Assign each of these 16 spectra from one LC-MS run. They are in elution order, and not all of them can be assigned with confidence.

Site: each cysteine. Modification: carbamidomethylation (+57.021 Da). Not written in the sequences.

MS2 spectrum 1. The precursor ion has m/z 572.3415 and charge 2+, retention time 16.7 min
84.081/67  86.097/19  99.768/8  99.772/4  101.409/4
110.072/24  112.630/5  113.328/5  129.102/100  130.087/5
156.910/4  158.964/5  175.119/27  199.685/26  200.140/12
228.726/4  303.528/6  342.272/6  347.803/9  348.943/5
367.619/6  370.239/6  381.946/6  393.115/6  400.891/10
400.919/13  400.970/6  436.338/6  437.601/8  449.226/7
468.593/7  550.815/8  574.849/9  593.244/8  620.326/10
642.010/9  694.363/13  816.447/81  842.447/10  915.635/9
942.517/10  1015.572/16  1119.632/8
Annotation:
ion	m/z
y6	620.326
y8	816.447
y10	1015.572
b2	200.140
y1-H2O	129.102
y1-NH3	130.087
Imm-K-NH3	84.081
Imm-L/I	86.097
ID: KAKPVELGSSK (prob. 0.90)
Calculated monoisotopic mass: 1142.6659 Da
Precursor neutral mass: 1142.668 Da

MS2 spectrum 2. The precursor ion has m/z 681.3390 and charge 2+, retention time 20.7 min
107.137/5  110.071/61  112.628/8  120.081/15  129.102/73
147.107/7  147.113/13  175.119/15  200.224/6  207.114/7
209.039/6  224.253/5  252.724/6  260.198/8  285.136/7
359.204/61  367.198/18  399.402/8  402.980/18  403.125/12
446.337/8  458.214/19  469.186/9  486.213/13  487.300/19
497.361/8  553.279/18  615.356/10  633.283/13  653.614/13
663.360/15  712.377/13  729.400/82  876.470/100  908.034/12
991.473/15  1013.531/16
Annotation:
ion	m/z
y1	175.119
y3	359.204
y4	487.300
y5	615.356
y6	729.400
y7	876.470
y8	1013.531
b4	486.213
b5	633.283
y6-NH3	712.377
b4-NH3	469.186
a2	207.114
a4	458.214
HF internal	285.136
Imm-H	110.071
Imm-F	120.081
ID: FSNHFNQKPSR (prob. 0.99)
Calculated monoisotopic mass: 1360.6636 Da
Precursor neutral mass: 1360.663 Da

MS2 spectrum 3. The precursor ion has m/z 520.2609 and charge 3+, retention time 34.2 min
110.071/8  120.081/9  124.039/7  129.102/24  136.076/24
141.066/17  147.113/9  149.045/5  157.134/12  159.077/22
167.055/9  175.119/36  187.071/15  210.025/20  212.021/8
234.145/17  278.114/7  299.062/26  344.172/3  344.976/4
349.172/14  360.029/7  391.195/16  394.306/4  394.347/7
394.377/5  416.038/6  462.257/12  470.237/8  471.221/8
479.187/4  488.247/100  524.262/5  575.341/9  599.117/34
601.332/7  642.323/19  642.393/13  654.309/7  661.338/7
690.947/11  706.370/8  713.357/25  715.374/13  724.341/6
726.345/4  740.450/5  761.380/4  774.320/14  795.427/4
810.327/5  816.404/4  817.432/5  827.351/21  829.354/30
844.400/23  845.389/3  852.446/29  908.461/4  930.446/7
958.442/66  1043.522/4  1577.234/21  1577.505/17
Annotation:
ion	m/z
y1	175.119
y3	391.195
y4	488.247
y5	601.332
y6	715.374
b6	642.323
b7	713.357
b8	844.400
b9	958.442
y4-H2O	470.237
y4-NH3	471.221
a2	157.134
a8	816.404
a9	930.446
ID: AIGREDAMNIPSER (prob. 0.99)
Calculated monoisotopic mass: 1557.7569 Da
Precursor neutral mass: 1557.761 Da

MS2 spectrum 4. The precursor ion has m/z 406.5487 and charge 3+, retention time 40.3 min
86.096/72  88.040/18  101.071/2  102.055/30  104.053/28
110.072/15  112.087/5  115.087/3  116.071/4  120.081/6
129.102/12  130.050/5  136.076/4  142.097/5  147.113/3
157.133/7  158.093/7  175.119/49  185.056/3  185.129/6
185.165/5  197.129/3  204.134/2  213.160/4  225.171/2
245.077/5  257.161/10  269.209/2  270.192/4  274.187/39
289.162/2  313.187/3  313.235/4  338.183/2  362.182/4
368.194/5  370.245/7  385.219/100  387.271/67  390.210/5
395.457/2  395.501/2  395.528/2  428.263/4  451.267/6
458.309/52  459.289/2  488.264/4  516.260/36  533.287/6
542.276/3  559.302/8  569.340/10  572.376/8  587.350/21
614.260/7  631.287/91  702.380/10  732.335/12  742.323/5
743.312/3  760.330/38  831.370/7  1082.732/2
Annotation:
ion	m/z
y1	175.119
y2	274.187
y3	387.271
y4	458.309
y5	587.350
y6	702.380
b2	270.192
b3	385.219
b4	516.260
b5	631.287
b6	760.330
b7	831.370
y1-NH3	158.093
y2-NH3	257.161
y3-NH3	370.245
y5-H2O	569.340
b3-NH3	368.194
b5-NH3	614.260
b6-H2O	742.323
a4	488.264
a6	732.335
AL-CO internal	157.133
AL internal	185.129
LV-CO internal	185.165
LV internal	213.160
DE internal	245.077
Imm-L/I	86.096
Imm-D	88.040
Imm-E	102.055
Imm-M	104.053
Imm-R-NH3	112.087
ID: RLDMDEALVR (prob. 0.99)
Calculated monoisotopic mass: 1216.6234 Da
Precursor neutral mass: 1216.624 Da

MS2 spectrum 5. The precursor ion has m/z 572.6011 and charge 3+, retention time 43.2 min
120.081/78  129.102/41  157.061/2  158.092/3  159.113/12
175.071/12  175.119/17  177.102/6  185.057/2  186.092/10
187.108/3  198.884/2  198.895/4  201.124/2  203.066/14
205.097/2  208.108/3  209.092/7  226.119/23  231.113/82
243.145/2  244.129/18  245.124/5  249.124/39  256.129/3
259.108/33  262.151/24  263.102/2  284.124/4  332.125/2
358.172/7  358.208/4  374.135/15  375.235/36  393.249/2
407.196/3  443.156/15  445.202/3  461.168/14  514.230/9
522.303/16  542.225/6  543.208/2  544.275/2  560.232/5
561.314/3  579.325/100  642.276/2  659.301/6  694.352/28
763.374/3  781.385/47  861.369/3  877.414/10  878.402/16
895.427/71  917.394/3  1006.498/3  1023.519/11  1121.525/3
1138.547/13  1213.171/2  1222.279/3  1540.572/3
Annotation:
ion	m/z
y1	175.119
y2	262.151
y3	375.235
y4	522.303
y5	579.325
y6	694.352
y7	781.385
y8	895.427
y9	1023.519
y10	1138.547
y1-NH3	158.092
y2-NH3	245.124
y3-NH3	358.208
y5-H2O	561.314
y7-H2O	763.374
y8-H2O	877.414
y8-NH3	878.402
y9-NH3	1006.498
y10-NH3	1121.525
b2-H2O	259.108
b3-H2O	374.135
b4-H2O	461.168
b5-H2O	560.232
b8-H2O	917.394
a2	249.124
SV-CO internal	159.113
DS-CO internal	175.071
GF-CO internal	177.102
DS-H2O internal	185.057
SV internal	187.108
LS internal	201.124
DS internal	203.066
GF internal	205.097
KN internal	243.145
DK internal	244.129
FD internal	263.102
DKN internal	358.172
DKNS internal	445.202
Imm-F	120.081
ID: EFDSVDKNSDGFLSR (prob. 0.99)
Calculated monoisotopic mass: 1714.7798 Da
Precursor neutral mass: 1714.781 Da

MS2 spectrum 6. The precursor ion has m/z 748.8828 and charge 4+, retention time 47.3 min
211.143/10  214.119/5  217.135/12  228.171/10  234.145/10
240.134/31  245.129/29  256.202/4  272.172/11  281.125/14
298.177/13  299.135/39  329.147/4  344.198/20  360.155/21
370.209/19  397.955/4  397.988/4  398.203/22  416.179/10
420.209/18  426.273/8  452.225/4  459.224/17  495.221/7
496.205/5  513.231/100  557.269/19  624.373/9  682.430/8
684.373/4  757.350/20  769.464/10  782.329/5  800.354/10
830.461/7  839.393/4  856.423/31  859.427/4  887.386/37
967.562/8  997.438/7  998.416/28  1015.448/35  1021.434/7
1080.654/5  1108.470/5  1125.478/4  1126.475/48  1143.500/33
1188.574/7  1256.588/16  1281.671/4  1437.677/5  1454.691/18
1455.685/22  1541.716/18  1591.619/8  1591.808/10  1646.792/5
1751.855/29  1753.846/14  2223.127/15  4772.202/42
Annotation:
ion	m/z
y2	234.145
y4	420.209
y5	557.269
y7	800.354
y8	887.386
y9	1015.448
y10	1143.500
y11	1256.588
y13	1454.691
y14	1541.716
y16	1751.855
y20	2223.127
y9-H2O	997.438
y9-NH3	998.416
y10-NH3	1126.475
y13-NH3	1437.677
b3-H2O	240.134
PSN-H2O internal	281.125
SIP internal	298.177
PSN internal	299.135
NVD internal	329.147
PFV internal	344.198
DPF internal	360.155
IQQ internal	370.209
PSNV internal	398.203
SNVD internal	416.179
KPIS internal	426.273
HGEK internal	452.225
VDPF internal	459.224
PSNVD internal	513.231
PFVKPI internal	682.430
y13 13C	1455.685
ID: GSIPSNVDPFVKPISPTIQQSNEHGEKS (prob. 0.90)
Calculated monoisotopic mass: 2991.4938 Da
Precursor neutral mass: 2991.502 Da

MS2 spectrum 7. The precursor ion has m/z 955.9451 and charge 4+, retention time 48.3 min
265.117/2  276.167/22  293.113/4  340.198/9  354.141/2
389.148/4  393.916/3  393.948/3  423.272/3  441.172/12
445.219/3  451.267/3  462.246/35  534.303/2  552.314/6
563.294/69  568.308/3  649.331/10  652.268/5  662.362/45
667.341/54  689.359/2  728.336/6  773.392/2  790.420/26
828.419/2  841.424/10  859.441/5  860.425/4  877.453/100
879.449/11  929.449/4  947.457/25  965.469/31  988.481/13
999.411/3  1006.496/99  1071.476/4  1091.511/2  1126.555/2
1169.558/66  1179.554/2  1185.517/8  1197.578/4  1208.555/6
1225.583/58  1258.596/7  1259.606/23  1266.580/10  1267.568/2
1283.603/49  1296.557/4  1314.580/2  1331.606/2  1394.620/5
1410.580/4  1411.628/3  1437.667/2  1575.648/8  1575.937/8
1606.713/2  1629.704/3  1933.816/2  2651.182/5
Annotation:
ion	m/z
y2	276.167
y3	462.246
y4	563.294
y5	662.362
y6	790.420
y7	877.453
y8	1006.496
y9	1169.558
y10	1283.603
b4	451.267
b5	552.314
b6	667.341
b9	965.469
b11	1225.583
y3-NH3	445.219
y6-NH3	773.392
y7-H2O	859.441
y8-H2O	988.481
y10-NH3	1266.580
b5-H2O	534.303
b6-H2O	649.331
b8-H2O	860.425
b9-H2O	947.457
b11-NH3	1208.555
a4	423.272
YE-CO internal	265.117
YE internal	293.113
PNK internal	340.198
HTD internal	354.141
VEC internal	389.148
SHTD internal	441.172
PNKVE internal	568.308
PNKVEC internal	728.336
ID: LISHTDPNSPYPNKVECIDDNQNYESQVTWTR (prob. 0.90)
Calculated monoisotopic mass: 3819.7435 Da
Precursor neutral mass: 3819.751 Da

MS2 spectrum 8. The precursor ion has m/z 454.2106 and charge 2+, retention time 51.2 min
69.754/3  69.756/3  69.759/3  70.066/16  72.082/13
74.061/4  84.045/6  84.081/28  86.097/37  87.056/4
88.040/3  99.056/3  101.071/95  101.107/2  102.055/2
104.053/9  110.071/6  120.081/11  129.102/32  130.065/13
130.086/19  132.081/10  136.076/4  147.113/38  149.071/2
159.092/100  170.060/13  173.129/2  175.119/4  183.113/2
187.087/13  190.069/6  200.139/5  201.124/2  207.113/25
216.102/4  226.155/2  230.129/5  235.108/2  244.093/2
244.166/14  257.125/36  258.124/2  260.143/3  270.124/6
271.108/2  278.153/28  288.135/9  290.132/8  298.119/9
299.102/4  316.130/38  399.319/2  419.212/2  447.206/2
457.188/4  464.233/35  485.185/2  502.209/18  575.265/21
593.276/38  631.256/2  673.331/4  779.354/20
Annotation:
ion	m/z
y1	147.113
y2	278.153
y3	464.233
y4	593.276
y5	779.354
y1-H2O	129.102
y1-NH3	130.086
y2-H2O	260.143
y3-NH3	447.206
y4-H2O	575.265
y4-H2O++	288.135
a2	101.071
AW-CO internal	230.129
AW internal	258.124
WE-H2O internal	298.119
WE internal	316.130
WEW internal	502.209
Imm-E-H2O	84.045
Imm-K-NH3	84.081
Imm-K	101.107
Imm-E	102.055
Imm-M	104.053
Imm-W	159.092
ID: GAWEWMK (prob. 0.99)
Calculated monoisotopic mass: 906.4058 Da
Precursor neutral mass: 906.407 Da

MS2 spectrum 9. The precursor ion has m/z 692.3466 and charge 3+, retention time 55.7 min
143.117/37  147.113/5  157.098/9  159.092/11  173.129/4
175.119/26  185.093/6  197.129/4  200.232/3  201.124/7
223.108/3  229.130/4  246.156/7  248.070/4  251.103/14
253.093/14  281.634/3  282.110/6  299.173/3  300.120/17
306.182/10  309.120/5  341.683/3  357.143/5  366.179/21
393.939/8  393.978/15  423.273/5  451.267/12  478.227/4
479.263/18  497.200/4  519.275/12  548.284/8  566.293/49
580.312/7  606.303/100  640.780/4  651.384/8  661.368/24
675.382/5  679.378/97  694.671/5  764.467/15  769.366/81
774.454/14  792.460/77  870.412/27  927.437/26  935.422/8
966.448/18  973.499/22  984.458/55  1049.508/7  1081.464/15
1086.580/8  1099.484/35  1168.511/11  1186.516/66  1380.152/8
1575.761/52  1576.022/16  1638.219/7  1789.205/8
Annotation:
ion	m/z
y1	175.119
y2	246.156
y4	519.275
y5	606.303
y6	769.366
y7	870.412
y8	927.437
y9	984.458
y10	1099.484
y11	1186.516
b2	201.124
b4	451.267
b5	566.293
b6	679.378
b7	792.460
y2-NH3	229.130
y9-H2O	966.448
y10-H2O	1081.464
y11-H2O	1168.511
b5-H2O	548.284
b6-H2O	661.368
b7-H2O	774.454
a2	173.129
a4	423.273
a6	651.384
a7	764.467
PS-CO internal	157.098
PS internal	185.093
YS-CO internal	223.108
SC internal	248.070
YS internal	251.103
HD internal	253.093
PSD-H2O internal	282.110
PSD internal	300.120
PSDG internal	357.143
IHD internal	366.179
IHDL internal	479.263
ID: VTIHDLIPSDGGTYSCIAR (prob. 0.99)
Calculated monoisotopic mass: 2074.0153 Da
Precursor neutral mass: 2074.018 Da

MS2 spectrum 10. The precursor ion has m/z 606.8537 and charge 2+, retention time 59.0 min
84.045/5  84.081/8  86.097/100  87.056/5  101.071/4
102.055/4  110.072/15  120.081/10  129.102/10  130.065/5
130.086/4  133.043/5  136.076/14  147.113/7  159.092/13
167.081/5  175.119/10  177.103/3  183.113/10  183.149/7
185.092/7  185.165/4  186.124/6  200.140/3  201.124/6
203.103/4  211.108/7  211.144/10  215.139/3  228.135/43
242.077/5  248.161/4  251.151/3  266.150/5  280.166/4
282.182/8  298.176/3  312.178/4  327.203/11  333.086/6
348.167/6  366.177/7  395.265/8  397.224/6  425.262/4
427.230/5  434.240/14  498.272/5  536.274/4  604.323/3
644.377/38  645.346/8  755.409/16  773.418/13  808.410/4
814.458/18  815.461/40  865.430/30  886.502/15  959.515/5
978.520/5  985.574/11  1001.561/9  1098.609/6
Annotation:
ion	m/z
y1	147.113
y2	248.161
y3	434.240
y5	644.377
y6	773.418
y7	886.502
y8	985.574
b2	228.135
b3	327.203
y1-H2O	129.102
y1-NH3	130.086
y6-H2O	755.409
b2-NH3	211.108
a2	200.140
PL-CO internal	183.149
PL internal	211.144
PLW internal	397.224
PLWT internal	498.272
Imm-E-H2O	84.045
Imm-K-NH3	84.081
Imm-L/I	86.097
Imm-N	87.056
Imm-E	102.055
Imm-W	159.092
ID: INVIEPLWTK (prob. 0.99)
Calculated monoisotopic mass: 1211.6914 Da
Precursor neutral mass: 1211.693 Da

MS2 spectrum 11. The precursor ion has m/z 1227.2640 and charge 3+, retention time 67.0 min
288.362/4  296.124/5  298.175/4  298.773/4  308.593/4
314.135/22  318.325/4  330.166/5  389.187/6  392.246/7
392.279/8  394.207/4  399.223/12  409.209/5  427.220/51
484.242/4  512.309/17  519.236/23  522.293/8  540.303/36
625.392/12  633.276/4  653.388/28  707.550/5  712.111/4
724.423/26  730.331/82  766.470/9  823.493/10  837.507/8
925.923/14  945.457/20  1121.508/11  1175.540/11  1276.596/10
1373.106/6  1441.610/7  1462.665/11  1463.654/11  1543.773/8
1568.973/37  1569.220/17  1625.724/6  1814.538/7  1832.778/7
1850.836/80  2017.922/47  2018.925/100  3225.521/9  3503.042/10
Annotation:
ion	m/z
y4	519.236
y5	633.276
y6	730.331
y8	945.457
y10	1175.540
y11	1276.596
y13	1462.665
y14	1625.724
y16	1850.836
y16++	925.923
y18	2018.925
b3	298.175
b4	427.220
b5	540.303
b6	653.388
b7	766.470
b8	837.507
b4-H2O	409.209
b5-H2O	522.293
a4	399.223
a5	512.309
a6	625.392
PSE-H2O internal	296.124
PSE internal	314.135
SEI internal	330.166
PAPQ internal	394.207
ID: LPSEILLAVCDSYSLPAPQYGETTESKPNPSCR (prob. 0.99)
Calculated monoisotopic mass: 3678.7546 Da
Precursor neutral mass: 3678.770 Da

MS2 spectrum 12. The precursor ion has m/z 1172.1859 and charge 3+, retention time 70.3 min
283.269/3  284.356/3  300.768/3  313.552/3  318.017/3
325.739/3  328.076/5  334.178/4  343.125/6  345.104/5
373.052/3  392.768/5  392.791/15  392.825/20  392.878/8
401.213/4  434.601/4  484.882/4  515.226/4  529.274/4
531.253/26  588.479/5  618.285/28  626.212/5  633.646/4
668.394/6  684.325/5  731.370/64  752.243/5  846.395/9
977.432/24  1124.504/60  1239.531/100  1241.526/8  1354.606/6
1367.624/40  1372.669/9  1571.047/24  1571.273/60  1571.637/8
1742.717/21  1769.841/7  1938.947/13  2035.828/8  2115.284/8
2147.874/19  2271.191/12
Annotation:
ion	m/z
y5	531.253
y6	618.285
y7	731.370
y8	846.395
y9	977.432
y10	1124.504
y11	1239.531
y12	1367.624
b3	343.125
b16	1742.717
b6-NH3	626.212
DND internal	345.104
ID: (ac)-ADNDGQESGAQQRVEDEYLKDFMDLSPSGDR (prob. 0.90)
Calculated monoisotopic mass: 3513.5226 Da
Precursor neutral mass: 3513.536 Da

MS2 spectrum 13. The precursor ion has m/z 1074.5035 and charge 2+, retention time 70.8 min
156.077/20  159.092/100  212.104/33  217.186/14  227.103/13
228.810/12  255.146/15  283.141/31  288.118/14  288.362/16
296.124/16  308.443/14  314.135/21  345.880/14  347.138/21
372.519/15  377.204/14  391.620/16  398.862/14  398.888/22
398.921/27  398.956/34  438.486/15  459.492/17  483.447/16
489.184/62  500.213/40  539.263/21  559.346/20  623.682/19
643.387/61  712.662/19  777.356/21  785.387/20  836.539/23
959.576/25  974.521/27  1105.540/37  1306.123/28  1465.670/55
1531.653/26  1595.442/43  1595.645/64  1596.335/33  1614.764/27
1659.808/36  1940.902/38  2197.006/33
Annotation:
ion	m/z
y5	559.346
y12	1465.670
b3	288.118
ID: TDAPNALEEFENEEAEIVK (prob. 0.60)
Precursor neutral mass: 2146.992 Da

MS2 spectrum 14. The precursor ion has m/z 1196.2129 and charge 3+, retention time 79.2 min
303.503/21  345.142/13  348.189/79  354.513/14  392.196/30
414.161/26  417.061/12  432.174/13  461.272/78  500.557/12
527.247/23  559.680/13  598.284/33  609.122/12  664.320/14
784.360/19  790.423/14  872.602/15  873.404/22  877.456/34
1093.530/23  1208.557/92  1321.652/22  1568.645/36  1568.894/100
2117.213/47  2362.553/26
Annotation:
ion	m/z
y3	348.189
y4	461.272
y7	790.423
y8	877.456
y10	1093.530
y11	1208.557
y12	1321.652
b4	432.174
b8	873.404
b4-H2O	414.161
b5-H2O	527.247
b6-H2O	598.284
b7-H2O	784.360
ID: SDQTLAWAMSNLCIDNTTNEIDTDSSEILSNK (prob. 0.90)
Calculated monoisotopic mass: 3585.6087 Da
Precursor neutral mass: 3585.617 Da

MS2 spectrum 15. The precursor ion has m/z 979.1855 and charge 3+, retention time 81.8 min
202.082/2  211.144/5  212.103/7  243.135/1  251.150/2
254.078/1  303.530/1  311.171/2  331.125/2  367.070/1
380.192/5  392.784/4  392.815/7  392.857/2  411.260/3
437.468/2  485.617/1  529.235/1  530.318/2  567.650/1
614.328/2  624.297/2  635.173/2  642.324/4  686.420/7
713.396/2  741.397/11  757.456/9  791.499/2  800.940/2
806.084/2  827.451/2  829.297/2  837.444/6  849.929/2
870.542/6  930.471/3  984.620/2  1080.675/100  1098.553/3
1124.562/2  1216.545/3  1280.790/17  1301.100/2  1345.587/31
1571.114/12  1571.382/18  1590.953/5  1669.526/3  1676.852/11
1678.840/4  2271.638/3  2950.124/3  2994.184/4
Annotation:
ion	m/z
y6	686.420
y7	757.456
y8	870.542
y10	1080.675
y12	1280.790
y15	1590.953
b2	251.150
b4	529.235
b5	642.324
b6	741.397
b10	1216.545
b11	1345.587
a5	614.328
a6	713.396
SN internal	202.082
IP internal	211.144
PN internal	212.103
PNV internal	311.171
SNE internal	331.125
SIPL internal	411.260
ID: HLDYLVNCSNEPNVSIPLLAGLLVER (prob. 0.90)
Calculated monoisotopic mass: 2934.5273 Da
Precursor neutral mass: 2934.535 Da

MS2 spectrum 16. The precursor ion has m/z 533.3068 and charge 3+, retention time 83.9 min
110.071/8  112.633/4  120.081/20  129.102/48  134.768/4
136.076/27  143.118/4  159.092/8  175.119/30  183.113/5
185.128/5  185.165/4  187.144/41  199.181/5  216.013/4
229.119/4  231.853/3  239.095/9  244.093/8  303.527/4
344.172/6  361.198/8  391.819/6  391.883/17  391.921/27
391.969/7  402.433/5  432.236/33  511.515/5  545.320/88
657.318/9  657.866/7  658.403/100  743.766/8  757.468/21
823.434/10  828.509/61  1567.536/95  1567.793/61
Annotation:
ion	m/z
y1	175.119
y2	361.198
y3	432.236
y4	545.320
y5	658.403
y6	757.468
y7	828.509
b6	657.318
y2-NH3	344.172
b8-H2O	823.434
a2	187.144
AL internal	185.128
QD internal	244.093
Imm-W	159.092
ID: TIQDQALAVLLAWR (prob. 0.99)
Calculated monoisotopic mass: 1596.8988 Da
Precursor neutral mass: 1596.899 Da

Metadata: This sample is of Schistosoma mansoni origin. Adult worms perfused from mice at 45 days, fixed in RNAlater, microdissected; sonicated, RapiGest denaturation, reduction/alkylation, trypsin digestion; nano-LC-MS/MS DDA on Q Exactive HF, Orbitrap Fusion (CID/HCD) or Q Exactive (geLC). Sample conditions: material: esophageal fragment; time: adult, 45 days after mouse infection. Enzyme: trypsin.